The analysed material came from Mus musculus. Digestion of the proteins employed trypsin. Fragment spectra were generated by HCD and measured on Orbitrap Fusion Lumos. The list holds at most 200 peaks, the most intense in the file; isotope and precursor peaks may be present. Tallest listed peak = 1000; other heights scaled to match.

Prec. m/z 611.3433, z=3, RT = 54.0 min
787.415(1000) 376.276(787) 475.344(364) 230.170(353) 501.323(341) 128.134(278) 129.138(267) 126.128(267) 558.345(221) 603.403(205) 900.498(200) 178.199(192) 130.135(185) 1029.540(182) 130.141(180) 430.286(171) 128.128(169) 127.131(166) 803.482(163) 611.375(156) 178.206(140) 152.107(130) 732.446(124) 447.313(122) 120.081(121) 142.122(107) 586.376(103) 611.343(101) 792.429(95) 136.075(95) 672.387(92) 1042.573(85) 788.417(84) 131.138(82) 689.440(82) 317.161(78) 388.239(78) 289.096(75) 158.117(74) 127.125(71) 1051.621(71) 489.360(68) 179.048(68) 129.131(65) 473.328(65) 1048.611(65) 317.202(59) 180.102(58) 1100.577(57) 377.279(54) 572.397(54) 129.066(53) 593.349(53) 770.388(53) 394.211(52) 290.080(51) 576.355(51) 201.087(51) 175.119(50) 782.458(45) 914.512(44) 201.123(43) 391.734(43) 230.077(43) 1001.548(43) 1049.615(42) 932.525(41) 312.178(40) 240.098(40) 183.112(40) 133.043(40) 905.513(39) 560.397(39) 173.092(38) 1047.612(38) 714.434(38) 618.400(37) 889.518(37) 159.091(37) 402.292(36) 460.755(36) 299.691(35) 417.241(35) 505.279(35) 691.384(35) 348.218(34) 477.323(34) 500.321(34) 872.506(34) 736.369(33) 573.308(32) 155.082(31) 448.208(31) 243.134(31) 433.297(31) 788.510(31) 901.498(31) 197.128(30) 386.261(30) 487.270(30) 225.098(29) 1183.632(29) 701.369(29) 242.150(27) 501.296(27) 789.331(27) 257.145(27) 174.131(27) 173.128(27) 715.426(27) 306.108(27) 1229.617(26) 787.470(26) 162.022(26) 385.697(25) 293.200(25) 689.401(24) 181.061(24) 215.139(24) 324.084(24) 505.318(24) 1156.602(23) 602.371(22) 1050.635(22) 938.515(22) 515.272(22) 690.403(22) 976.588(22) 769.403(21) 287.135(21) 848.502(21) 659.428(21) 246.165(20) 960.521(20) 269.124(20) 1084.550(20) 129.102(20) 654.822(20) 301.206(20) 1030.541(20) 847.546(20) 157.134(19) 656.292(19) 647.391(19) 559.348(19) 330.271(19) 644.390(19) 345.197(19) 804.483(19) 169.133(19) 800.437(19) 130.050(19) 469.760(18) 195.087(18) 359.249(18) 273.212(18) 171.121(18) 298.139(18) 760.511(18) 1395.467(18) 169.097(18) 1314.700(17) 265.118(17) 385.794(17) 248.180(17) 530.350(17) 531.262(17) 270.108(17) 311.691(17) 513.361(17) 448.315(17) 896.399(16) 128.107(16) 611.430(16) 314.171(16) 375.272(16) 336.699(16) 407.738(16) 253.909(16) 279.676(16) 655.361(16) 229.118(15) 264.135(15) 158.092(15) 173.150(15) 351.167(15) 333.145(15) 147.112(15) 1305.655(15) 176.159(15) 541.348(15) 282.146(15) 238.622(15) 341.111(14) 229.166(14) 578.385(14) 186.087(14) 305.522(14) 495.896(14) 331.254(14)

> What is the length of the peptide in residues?
The peptide is 12 residues long.

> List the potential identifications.
1. [TMT6plex]-SLQNDLEAEQVK[TMT6plex], 99%

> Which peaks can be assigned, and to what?
126.128 (reporter) | 127.125 (reporter) | 127.131 (reporter) | 128.128 (reporter) | 128.134 (reporter) | 129.131 (reporter) | 129.138 (reporter) | 130.135 (reporter) | 130.141 (reporter) | 131.138 (reporter) | 173.092 (int(EA-CO)) | 201.087 (int(EA)) | 201.123 (int(DL-CO)) | 215.139 (int(LE-CO)) | 229.118 (int(DL)) | 230.077 (int(ND)) | 230.170 (tag ion) | 242.150 (int(LQ)) | 243.134 (int(LE)) | 314.171 (int(LEA)) | 317.202 (b1) | 359.249 (y1-NH3) | 376.276 (y1) | 377.279 (y1 13C) | 402.292 (a2) | 430.286 (b2) | 475.344 (y2) | 530.350 (a3) | 558.345 (b3) | 559.348 (b3 13C) | 586.376 (y3-NH3) | 603.403 (y3) | 611.343 (prec+++) | 644.390 (a4) | 655.361 (b4-NH3) | 672.387 (b4) | 714.434 (y4-H2O) | 732.446 (y4) | 769.403 (b5-H2O) | 770.388 (b5-NH3) | 787.415 (b5) | 788.417 (b5 13C) | 803.482 (y5) | 804.483 (y5 13C) | 872.506 (a6) | 900.498 (b6) | 901.498 (b6 13C) | 914.512 (y6-H2O) | 932.525 (y6) | 1001.548 (a7) | 1029.540 (b7) | 1030.541 (b7 13C) | 1100.577 (b8) | 1229.617 (b9)

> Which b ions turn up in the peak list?
b1, b2, b3, b4, b5, b6, b7, b8 and b9.

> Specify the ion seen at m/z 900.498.
The annotation at m/z 900.498 is b6, which stands for the first 6 residues (SLQNDL), charge 1+.

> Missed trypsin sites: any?
No, none.